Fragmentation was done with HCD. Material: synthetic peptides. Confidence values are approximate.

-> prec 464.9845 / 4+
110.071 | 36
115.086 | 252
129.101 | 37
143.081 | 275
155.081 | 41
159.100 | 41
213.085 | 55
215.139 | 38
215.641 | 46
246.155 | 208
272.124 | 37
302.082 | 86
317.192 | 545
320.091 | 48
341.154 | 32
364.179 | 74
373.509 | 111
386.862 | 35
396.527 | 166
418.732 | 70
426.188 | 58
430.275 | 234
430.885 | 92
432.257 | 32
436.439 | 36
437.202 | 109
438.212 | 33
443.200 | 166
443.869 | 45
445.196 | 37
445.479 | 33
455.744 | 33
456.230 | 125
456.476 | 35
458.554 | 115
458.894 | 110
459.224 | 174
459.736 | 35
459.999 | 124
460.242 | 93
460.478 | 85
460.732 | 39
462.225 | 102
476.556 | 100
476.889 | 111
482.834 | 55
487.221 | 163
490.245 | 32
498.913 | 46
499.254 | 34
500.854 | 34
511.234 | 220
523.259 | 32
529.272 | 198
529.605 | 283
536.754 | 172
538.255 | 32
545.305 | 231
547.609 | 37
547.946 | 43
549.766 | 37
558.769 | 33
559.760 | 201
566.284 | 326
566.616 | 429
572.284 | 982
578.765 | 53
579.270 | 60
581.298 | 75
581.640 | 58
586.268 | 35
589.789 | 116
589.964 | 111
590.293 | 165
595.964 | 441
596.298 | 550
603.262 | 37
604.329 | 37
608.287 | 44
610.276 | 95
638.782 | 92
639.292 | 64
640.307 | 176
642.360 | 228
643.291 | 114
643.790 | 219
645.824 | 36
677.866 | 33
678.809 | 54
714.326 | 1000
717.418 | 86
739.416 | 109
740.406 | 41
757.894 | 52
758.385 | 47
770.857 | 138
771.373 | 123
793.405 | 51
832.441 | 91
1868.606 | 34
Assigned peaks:
- 246.155: y2+
- 317.192: y3+
- 159.100: y3++
- 430.275: y4+
- 215.641: y4++
- 545.305: y5+
- 642.360: y6+
- 739.416: y7+
- 418.732: y8++
- 677.866: y13++
- 757.894: y14++
- 793.405: y15++
- 529.272: y15+++
- 572.284: y16+++
- 595.964: y17+++
- 143.081: b2+
- 272.124: b3+
- 511.234: b10++
- 341.154: b10+++
- 559.760: b11++
- 373.509: b11+++
- 608.287: b12++
- 438.212: b13+++
- 714.326: b14++
- 476.556: b14+++
- 770.857: b15++
- 115.086: a2+
- 460.478: parent-H2O++++
- 460.732: parent-NH3++++
- 155.081: int GP
- 213.085: int PD
- 110.071: imm H
- 476.889: b14+++ isotope
- 529.605: y15+++ isotope
- 596.298: y17+++ isotope
Proposed sequence: AAEAC[Carbamidomethyl]ARPHGPPPDLAAR 0.99
Error: -1.2 ppm | Matched intensity: 56% | Backbone bonds with an ion: 12 of 17 | Observed mass: 1855.909 Da | Order taken from the database: A6-G10, A17-R18